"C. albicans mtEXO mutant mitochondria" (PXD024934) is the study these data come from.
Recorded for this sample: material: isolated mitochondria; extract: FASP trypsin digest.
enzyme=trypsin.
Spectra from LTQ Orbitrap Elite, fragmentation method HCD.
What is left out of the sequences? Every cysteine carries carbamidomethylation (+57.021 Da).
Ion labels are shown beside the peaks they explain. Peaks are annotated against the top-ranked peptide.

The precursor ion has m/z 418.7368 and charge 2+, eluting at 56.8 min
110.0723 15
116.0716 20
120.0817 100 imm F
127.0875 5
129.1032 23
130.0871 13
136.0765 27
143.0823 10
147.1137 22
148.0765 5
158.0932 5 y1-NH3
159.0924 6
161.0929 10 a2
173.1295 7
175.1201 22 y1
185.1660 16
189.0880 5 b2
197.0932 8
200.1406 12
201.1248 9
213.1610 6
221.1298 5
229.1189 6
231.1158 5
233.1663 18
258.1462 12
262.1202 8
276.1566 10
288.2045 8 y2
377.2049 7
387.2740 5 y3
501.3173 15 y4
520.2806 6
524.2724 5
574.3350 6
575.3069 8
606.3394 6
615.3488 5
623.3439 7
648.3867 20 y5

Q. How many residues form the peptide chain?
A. Length: 7 residues.

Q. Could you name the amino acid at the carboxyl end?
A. Arginine, written R.

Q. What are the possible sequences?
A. STFNVLR, near certain, 99%